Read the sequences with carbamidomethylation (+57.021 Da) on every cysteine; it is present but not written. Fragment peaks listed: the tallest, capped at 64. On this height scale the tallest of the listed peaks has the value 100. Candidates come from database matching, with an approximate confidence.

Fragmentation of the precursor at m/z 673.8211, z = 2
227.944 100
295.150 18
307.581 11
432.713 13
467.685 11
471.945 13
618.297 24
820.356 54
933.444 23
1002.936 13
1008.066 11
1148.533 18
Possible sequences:
  TPSQLSDNNSRQ (fairly high, 90%)
Modifications: none; Share of listed intensity explained: 38%; Precursor neutral mass: 1345.628 Da
What each peak is:
227.944 100 ?
295.150 18 ?
307.581 11 ?
432.713 13 ?
467.685 11 ?
471.945 13 ?
618.297 24 y5
820.356 54 y7
933.444 23 y8
1002.936 13 ?
1008.066 11 ?
1148.533 18 y10

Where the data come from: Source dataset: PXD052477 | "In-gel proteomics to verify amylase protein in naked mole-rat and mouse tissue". Organisms in this study: Mus musculus and Heterocephalus glaber. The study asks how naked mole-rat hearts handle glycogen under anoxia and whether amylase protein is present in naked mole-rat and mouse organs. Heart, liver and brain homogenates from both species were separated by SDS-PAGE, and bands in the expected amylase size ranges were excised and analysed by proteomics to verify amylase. Recorded for this sample: extract: in-gel tryptic digest. Protein cleavage by trypsin. Instrument and fragmentation method: Orbitrap Exploris 480, HCD.